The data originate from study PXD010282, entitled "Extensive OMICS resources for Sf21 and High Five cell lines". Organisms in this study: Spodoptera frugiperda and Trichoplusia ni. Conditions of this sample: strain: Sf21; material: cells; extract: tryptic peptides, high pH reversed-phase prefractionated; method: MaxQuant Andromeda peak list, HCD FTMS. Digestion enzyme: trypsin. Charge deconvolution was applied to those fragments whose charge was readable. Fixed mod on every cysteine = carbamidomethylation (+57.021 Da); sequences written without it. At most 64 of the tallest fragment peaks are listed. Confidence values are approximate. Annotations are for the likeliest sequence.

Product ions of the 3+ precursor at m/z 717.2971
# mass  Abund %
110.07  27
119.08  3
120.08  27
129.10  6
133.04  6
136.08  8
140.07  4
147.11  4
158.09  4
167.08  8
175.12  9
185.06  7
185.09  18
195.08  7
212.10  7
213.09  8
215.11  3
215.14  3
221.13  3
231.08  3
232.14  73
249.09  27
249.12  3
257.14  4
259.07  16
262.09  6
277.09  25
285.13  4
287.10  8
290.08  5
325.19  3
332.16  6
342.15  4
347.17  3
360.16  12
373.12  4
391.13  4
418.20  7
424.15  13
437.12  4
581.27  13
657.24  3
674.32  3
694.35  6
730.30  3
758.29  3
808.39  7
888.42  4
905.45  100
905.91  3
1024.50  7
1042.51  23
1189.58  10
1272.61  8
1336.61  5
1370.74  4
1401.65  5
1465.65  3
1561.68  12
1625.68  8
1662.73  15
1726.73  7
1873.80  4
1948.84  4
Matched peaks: {"110.07": "imm. H", "120.08": "imm. F", "133.04": "imm. C(cam)", "136.08": "imm. Y", "158.09": "y_1-NH3+", "175.12": "y_1+", "212.10": "PN internal", "213.09": "b_2-CH4SO+", "215.11": "y_2-NH3+", "221.13": "FT-CO internal", "232.14": "y_2+", "249.09": "a_2+", "249.12": "FT internal", "257.14": "FH-CO internal", "259.07": "b_2-H2O+", "262.09": "TC internal", "277.09": "b_2+", "285.13": "FH internal", "290.08": "CE internal", "325.19": "PNI internal", "347.17": "y_3+", "360.16": "b_3-CH4SO+", "373.12": "TCE-H2O internal", "391.13": "TCE internal", "418.20": "y_4+", "424.15": "b_3+", "437.12": "CEM[+15.9949] internal", "581.27": "y_5+", "674.32": "PNIYAD internal", "694.35": "y_6+", "808.39": "y_7+", "888.42": "y_8-NH3+", "905.45": "y_8+", "1024.50": "y_9-H2O+", "1042.51": "y_9+", "1189.58": "y_10+", "1272.61": "y_11-CH4SO+", "1336.61": "y_11+", "1401.65": "y_12-CH4SO+", "1465.65": "y_12+", "1561.68": "y_13-CH4SO+", "1625.68": "y_13+", "1662.73": "y_14-CH4SO+", "1726.73": "y_14+", "1873.80": "y_15+"}
Suggested sequence: M[+15.9949]EFTCEM[+15.9949]FHPNIYADGR, almost certain, 99%
Monoisotopic mass: 2148.8703 Da
Precursor error: -0.4 ppm
Intensity explained: 85%
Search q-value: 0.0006
Protein: Ubiquitin-conjugating enzyme E2 G2 (LOC118263567, A0A2H1W123)
Position in protein: 71-87
Organism: Spodoptera frugiperda
Measured neutral mass: 2148.869 Da
Order taken from the database: M1-E2